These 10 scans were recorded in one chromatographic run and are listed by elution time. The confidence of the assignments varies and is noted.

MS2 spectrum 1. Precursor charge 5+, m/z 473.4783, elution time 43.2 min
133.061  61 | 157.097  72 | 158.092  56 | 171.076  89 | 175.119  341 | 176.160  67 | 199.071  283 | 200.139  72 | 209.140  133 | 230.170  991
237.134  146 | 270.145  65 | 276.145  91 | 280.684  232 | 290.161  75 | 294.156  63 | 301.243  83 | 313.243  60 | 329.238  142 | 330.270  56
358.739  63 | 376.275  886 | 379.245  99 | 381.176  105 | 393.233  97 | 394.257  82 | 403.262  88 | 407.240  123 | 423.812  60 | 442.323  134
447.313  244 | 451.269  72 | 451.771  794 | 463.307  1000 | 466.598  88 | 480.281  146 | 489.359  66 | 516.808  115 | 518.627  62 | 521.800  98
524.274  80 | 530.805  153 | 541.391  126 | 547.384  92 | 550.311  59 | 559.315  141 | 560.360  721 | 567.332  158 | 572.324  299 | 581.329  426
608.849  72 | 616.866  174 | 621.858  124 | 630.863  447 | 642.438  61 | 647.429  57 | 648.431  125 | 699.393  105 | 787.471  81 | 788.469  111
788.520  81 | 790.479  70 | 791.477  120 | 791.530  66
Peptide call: (+229.16)-EK(+229.16)AN(+0.98)GTTVHVGIHPSK(+229.16)
How sure: near certain
Modifications: a TMT 6/10/11-plex tag on the N-terminus, a TMT 6/10/11-plex tag on K2, deamidation on N4 and a TMT 6/10/11-plex tag on K16 | Monoisotopic mass: 2362.3577 Da | Explained intensity: 63% | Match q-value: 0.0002
Annotated peaks: 376.275 is y1, 463.307 is y2, 560.360 is y3, 280.684 is y3^2+, 358.739 is b2^2+, 394.257 is b3^2+, 451.771 is b4^2+, 480.281 is b5^2+, 530.805 is b6^2+, 581.329 is b7^2+, 630.863 is b8^2+, 699.393 is b9^2+, 466.598 is b9^3+, 518.627 is b11^3+, 521.800 is b6-H2O^2+, 572.324 is b7-H2O^2+, 621.858 is b8-H2O^2+, 157.097 is int(VG), 209.140 is int(VH-CO), 237.134 is int(VH), 294.156 is int(HVG), 407.240 is int(HVGI), 230.170 is whole tag

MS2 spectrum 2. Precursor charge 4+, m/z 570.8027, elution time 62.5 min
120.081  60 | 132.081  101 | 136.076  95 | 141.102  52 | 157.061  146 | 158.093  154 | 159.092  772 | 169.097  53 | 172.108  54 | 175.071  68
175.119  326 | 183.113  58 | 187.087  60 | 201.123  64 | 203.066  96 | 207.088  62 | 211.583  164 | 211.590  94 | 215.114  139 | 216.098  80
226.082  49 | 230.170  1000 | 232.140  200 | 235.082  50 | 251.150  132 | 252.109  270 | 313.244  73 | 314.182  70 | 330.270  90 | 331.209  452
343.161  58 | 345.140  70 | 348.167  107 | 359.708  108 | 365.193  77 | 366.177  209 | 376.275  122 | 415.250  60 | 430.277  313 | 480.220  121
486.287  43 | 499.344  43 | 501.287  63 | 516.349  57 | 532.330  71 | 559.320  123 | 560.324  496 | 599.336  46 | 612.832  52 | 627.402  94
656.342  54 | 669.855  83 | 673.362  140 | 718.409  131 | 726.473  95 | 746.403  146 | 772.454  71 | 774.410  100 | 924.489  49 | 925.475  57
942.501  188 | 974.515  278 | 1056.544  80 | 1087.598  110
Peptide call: SDK(+229.16)WIDIHNPATNEVVGR
How sure: near certain
Modifications: a TMT 6/10/11-plex tag on K3 | Monoisotopic mass: 2279.1861 Da | Explained intensity: 77% | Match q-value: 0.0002
Annotated peaks: 175.119 is y1, 232.140 is y2, 331.209 is y3, 430.277 is y4, 559.320 is y5, 673.362 is y6, 774.410 is y7, 942.501 is y9, 1056.544 is y10, 203.066 is b2, 560.324 is b3, 746.403 is b4, 974.515 is b6, 1087.598 is b7, 612.832 is b8^2+, 669.855 is b9^2+, 158.093 is y1-NH3, 215.114 is y2-NH3, 314.182 is y3-NH3, 656.342 is y6-NH3, 924.489 is y9-H2O, 925.475 is y9-NH3, 365.193 is b4-NH3^2+, 175.071 is a2, 532.330 is a3, 718.409 is a4, 141.102 is int(PA-CO), 169.097 is int(PA), 216.098 is int(TN), 251.150 is int(IH), 252.109 is int(HN), 343.161 is int(NEV), 345.140 is int(TNE), 366.177 is int(DIH), 480.220 is int(DIHN), 772.454 is int(DK(+229.16)WI), 159.092 is imm(W), 230.170 is whole tag

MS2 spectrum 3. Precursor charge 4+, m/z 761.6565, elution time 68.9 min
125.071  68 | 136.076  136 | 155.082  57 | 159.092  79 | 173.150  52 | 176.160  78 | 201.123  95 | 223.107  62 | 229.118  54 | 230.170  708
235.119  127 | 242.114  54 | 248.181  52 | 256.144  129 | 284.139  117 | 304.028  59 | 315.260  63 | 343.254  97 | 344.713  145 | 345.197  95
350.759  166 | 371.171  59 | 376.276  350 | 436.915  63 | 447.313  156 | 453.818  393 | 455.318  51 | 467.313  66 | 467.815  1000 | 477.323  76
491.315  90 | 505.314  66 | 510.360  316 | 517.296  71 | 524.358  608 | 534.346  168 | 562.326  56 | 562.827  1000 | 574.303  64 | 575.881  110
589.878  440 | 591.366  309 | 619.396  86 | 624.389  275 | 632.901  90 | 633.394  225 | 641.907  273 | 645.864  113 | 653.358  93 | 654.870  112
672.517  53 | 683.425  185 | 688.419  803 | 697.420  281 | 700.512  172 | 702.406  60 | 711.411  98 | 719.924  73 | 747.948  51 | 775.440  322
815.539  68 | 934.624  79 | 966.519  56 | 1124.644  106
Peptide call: (+229.16)-DIK(+229.16)H(+57.02)DPSLQPWSASYDPGSAK(+229.16)
How sure: likely
Annotated peaks: 376.276 is y1, 447.313 is y2, 534.346 is y3, 591.366 is y4, 688.419 is y5, 344.713 is y5^2+, 345.197 is b1, 815.539 is b3, 505.314 is b4^2+, 1124.644 is b5, 562.827 is b5^2+, 654.870 is b7^2+, 436.915 is b7^3+, 711.411 is b8^2+, 775.440 is b9^2+, 517.296 is b9^3+, 645.864 is b7-H2O^2+, 702.406 is b8-H2O^2+, 242.114 is int(PGS), 371.171 is int(PWS), 136.076 is imm(Y), 159.092 is imm(W), 230.170 is whole tag

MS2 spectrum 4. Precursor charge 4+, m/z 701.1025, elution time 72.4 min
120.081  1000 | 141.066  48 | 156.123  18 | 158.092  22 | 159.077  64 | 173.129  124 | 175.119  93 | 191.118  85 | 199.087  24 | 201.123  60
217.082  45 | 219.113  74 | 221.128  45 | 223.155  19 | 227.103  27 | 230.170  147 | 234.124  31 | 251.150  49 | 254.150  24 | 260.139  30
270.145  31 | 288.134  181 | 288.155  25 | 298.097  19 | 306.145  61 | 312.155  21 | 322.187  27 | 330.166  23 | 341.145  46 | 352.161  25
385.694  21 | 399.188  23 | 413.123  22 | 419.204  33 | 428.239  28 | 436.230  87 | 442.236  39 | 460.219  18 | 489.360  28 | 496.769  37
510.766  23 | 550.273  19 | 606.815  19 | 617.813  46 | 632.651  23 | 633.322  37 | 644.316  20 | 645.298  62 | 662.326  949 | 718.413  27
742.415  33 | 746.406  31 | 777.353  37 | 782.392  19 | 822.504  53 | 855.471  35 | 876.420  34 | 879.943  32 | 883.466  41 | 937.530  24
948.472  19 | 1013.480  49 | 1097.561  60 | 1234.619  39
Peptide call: GTFASLSELHC(+57.02)DK(+229.16)LHVDPENFR
How sure: near certain
Modifications: carbamidomethylation on C11 and a TMT 6/10/11-plex tag on K13 | Monoisotopic mass: 2800.3806 Da | Explained intensity: 83% | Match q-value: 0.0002
Annotated peaks: 175.119 is y1, 322.187 is y2, 436.230 is y3, 662.326 is y5, 777.353 is y6, 876.420 is y7, 1013.480 is y8, 742.415 is y10^2+, 879.943 is y12^2+, 948.472 is y13^2+, 632.651 is y13^3+, 159.077 is b2, 306.145 is b3, 158.092 is y1-NH3, 419.204 is y3-NH3, 644.316 is y5-H2O, 645.298 is y5-NH3, 141.066 is b2-H2O, 288.134 is b3-H2O, 173.129 is int(SL-CO), 191.118 is int(FA-CO), 201.123 is int(SL), 217.082 is int(SE), 219.113 is int(FA), 223.155 is int(LH-CO), 227.103 is int(PE), 251.150 is int(LH), 270.145 is int(SLS-H2O), 288.155 is int(SLS), 298.097 is int(HC(+57.02)), 312.155 is int(VDP), 330.166 is int(LSE), 341.145 is int(PEN), 352.161 is int(HVD), 413.123 is int(HC(+57.02)D), 633.322 is int(C(+57.02)DK(+229.16)), 746.406 is int(C(+57.02)DK(+229.16)L), 120.081 is imm(F), 230.170 is whole tag

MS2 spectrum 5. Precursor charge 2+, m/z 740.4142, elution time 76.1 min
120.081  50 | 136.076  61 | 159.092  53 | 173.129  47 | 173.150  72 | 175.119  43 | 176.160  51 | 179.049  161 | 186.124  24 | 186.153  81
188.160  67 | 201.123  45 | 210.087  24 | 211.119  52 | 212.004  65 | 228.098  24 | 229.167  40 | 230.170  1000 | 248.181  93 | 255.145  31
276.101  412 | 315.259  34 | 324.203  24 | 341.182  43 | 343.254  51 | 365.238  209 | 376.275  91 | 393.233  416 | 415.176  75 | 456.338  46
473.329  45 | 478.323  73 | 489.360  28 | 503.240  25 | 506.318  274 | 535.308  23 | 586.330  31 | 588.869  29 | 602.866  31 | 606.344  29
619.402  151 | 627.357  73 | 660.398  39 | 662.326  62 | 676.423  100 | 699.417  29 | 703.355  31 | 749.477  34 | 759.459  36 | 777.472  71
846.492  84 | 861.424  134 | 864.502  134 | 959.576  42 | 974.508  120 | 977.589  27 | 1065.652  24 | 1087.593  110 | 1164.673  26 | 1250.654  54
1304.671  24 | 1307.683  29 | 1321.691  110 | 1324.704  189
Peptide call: (+229.16)-YLLGTSLARPC(+57.02)
How sure: near certain
Modifications: a TMT 6/10/11-plex tag on the N-terminus and carbamidomethylation on C11 | Monoisotopic mass: 1478.8118 Da | Explained intensity: 67% | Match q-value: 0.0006
Annotated peaks: 179.049 is y1, 276.101 is y2, 503.240 is y4, 703.355 is y6, 861.424 is y8, 974.508 is y9, 1087.593 is y10, 393.233 is b1, 506.318 is b2, 619.402 is b3, 676.423 is b4, 777.472 is b5, 864.502 is b6, 977.589 is b7, 602.866 is b9^2+, 415.176 is y3-NH3, 759.459 is b5-H2O, 846.492 is b6-H2O, 959.576 is b7-H2O, 365.238 is a1, 478.323 is a2, 749.477 is a5, 173.129 is int(SL-CO), 201.123 is int(SL), 136.076 is imm(Y), 230.170 is whole tag

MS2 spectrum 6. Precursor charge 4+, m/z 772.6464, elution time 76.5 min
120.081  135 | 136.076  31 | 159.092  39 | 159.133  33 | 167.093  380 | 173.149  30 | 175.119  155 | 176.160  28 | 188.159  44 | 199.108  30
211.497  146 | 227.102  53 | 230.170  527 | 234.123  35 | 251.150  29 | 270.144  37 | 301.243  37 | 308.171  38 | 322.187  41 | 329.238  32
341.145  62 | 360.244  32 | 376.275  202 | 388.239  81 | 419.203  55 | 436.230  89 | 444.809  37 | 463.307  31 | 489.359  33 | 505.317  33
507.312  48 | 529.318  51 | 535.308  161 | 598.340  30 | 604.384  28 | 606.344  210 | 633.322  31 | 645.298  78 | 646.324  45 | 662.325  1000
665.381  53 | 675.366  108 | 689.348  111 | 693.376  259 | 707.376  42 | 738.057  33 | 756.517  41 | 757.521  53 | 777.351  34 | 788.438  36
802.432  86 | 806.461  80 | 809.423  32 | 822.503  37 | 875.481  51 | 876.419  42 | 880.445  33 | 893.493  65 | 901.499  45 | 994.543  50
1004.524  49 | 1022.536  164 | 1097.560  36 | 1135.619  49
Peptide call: (+229.16)-GTFASLSELHC(+57.02)DK(+229.16)LH(+57.02)VDPENFR
How sure: toss-up
Could also be: (+229.16)-GTFASLSELH(+57.02)C(+57.02)DK(+229.16)LHVDPENFR (long shot)
Annotated peaks (best match): 175.119 is y1, 322.187 is y2, 436.230 is y3, 662.325 is y5, 777.351 is y6, 876.419 is y7, 689.348 is y14^3+, 388.239 is b2, 535.308 is b3, 606.344 is b4, 693.376 is b5, 806.461 is b6, 893.493 is b7, 1022.536 is b8, 1135.619 is b9, 738.057 is b15^3+, 809.423 is b17^3+, 419.203 is y3-NH3, 645.298 is y5-NH3, 675.366 is b5-H2O, 875.481 is b7-H2O, 1004.524 is b8-H2O, 360.244 is a2, 507.312 is a3, 665.381 is a5, 994.543 is a8, 199.108 is int(PE-CO), 227.102 is int(PE), 251.150 is int(LH), 308.171 is int(LH(+57.02)), 341.145 is int(PEN), 633.322 is int(C(+57.02)DK(+229.16)), 120.081 is imm(F), 230.170 is whole tag

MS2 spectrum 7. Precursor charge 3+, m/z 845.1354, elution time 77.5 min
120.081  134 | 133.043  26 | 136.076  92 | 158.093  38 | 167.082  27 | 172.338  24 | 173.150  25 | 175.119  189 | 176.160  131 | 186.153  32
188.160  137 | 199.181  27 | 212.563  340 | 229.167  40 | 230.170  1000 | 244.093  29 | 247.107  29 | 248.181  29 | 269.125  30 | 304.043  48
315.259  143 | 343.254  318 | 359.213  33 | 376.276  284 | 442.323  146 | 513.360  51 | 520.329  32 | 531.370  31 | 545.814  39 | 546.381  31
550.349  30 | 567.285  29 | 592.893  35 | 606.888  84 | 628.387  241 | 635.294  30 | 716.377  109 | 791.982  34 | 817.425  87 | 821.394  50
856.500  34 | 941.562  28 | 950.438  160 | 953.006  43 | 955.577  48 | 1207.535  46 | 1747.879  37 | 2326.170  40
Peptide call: (+229.16)-IVAN(+0.98)GK(+229.16)GILAADESVGTMGNR via the M+1 peak
How sure: very likely
Modifications: a TMT 6/10/11-plex tag on the N-terminus, deamidation on N4 and a TMT 6/10/11-plex tag on K6 | Monoisotopic mass: 2531.3783 Da | Explained intensity: 57%
Annotated peaks: 175.119 is y1, 635.294 is y6, 821.394 is y8, 950.438 is y9, 1207.535 is y12, 953.006 is y17^2+, 343.254 is b1, 442.323 is b2, 513.360 is b3, 628.387 is b4, 550.349 is b7^2+, 606.888 is b8^2+, 791.982 is b12^2+, 856.500 is b13^2+, 158.093 is y1-NH3, 315.259 is a1, 244.093 is int(AN(+0.98)G), 230.170 is whole tag

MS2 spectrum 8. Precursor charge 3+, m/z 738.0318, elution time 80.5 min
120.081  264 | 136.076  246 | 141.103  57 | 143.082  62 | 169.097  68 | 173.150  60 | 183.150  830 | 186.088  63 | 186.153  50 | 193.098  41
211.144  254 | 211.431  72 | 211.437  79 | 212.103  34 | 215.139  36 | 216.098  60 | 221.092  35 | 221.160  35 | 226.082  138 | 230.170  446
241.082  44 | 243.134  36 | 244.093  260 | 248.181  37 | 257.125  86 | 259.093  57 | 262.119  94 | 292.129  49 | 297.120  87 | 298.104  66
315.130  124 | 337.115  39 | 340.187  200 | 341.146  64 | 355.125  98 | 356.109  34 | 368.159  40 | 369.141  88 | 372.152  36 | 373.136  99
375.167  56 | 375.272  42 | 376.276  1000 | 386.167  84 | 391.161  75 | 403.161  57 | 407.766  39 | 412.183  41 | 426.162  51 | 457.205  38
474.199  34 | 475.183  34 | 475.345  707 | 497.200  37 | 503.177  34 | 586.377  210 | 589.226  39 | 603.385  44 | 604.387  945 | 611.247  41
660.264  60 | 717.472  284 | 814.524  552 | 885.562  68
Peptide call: AANEAGYFNEEMAPIEVK(+229.16)
How sure: near certain
Modifications: a TMT 6/10/11-plex tag on K18 | Monoisotopic mass: 2211.0721 Da | Explained intensity: 89% | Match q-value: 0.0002
Annotated peaks: 376.276 is y1, 475.345 is y2, 604.387 is y3, 717.472 is y4, 814.524 is y5, 407.766 is y5^2+, 885.562 is y6, 143.082 is b2, 257.125 is b3, 386.167 is b4, 457.205 is b5, 586.377 is y3-H2O, 368.159 is b4-H2O, 369.141 is b4-NH3, 497.200 is b6-NH3, 660.264 is b7-NH3, 141.103 is int(AP-CO), 169.097 is int(AP), 183.150 is int(PI-CO), 186.088 is int(AN), 193.098 is int(GY-CO), 211.144 is int(PI), 215.139 is int(IE-CO), 216.098 is int(NE-CO), 221.092 is int(GY), 226.082 is int(NE-H2O), 241.082 is int(EE-H2O), 243.134 is int(IE), 244.093 is int(NE), 259.093 is int(EE), 262.119 is int(FN), 292.129 is int(AGY), 297.120 is int(ANE-H2O), 315.130 is int(ANE), 340.187 is int(PIE), 355.125 is int(NEE-H2O), 372.152 is int(NEAG), 373.136 is int(NEE), 391.161 is int(FNE), 120.081 is imm(F), 136.076 is imm(Y), 230.170 is whole tag

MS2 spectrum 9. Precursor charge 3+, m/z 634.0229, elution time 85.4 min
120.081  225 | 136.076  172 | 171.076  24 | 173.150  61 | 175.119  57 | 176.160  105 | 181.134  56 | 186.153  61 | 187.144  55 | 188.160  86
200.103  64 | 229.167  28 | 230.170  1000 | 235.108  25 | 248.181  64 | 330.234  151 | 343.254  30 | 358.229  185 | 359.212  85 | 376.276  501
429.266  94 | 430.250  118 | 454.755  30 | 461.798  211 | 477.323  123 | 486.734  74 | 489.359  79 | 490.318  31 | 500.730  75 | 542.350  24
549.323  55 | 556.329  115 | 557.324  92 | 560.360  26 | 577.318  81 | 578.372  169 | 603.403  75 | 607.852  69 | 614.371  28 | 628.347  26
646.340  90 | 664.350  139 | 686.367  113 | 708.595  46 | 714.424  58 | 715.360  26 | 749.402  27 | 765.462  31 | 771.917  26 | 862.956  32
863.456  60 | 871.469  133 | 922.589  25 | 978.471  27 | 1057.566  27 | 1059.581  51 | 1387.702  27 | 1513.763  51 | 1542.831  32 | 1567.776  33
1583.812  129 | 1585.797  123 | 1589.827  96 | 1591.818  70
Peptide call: no confident match

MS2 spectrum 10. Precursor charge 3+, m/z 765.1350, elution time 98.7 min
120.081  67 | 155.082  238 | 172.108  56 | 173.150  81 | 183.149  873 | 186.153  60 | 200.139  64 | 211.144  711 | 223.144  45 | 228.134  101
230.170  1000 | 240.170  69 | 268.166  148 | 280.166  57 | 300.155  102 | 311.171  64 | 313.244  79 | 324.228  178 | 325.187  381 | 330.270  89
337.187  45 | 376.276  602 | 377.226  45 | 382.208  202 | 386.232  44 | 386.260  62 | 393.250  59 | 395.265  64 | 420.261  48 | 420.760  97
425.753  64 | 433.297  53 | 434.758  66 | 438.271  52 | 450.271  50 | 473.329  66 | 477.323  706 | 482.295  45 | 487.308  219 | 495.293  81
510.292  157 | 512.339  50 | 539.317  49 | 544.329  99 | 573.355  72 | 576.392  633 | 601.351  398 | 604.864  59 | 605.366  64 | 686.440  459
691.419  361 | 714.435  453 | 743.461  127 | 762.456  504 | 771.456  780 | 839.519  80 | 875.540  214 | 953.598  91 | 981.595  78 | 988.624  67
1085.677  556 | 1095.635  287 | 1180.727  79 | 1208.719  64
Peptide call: K(+229.16)EGGLGPLNIPLLADVTK(+229.16)
How sure: near certain
Modifications: a TMT 6/10/11-plex tag on K1 and a TMT 6/10/11-plex tag on K18 | Monoisotopic mass: 2292.3823 Da | Explained intensity: 90% | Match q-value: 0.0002
Annotated peaks: 376.276 is y1, 477.323 is y2, 576.392 is y3, 691.419 is y4, 762.456 is y5, 875.540 is y6, 438.271 is y6^2+, 988.624 is y7, 1085.677 is y8, 487.308 is b2, 544.329 is b3, 601.351 is b4, 714.435 is b5, 771.456 is b6, 386.232 is b6^2+, 434.758 is b7^2+, 981.595 is b8, 1095.635 is b9, 1208.719 is b10, 604.864 is b10^2+, 377.226 is b6-H2O^2+, 425.753 is b7-H2O^2+, 482.295 is b8-H2O^2+, 539.317 is b9-H2O^2+, 330.270 is a1, 573.355 is a4, 686.440 is a5, 743.461 is a6, 953.598 is a8, 1180.727 is a10, 155.082 is int(GP), 183.149 is int(PL-CO), 200.139 is int(LN-CO), 211.144 is int(PL), 228.134 is int(LN), 268.166 is int(LGP), 300.155 is int(LAD), 324.228 is int(IPL), 325.187 is int(PLN), 382.208 is int(GPLN), 395.265 is int(PLLA), 510.292 is int(PLLAD), 230.170 is whole tag, 605.366 is b10^2+ 13C

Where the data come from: The sample material stems from Mus musculus. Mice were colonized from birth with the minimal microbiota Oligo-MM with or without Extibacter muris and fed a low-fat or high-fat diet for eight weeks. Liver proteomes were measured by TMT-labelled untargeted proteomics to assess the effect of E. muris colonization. Liver lysed in urea/CHAPS buffer, desalted, TMT-10-plex labelled; nano-UPLC (C18, 150 min gradient) on Q Exactive HF; search against mouse UniProt in ProteomeDiscoverer 2.2. Sample conditions: material: liver. Peptides were generated by digestion with trypsin. MS used: Q Exactive HF.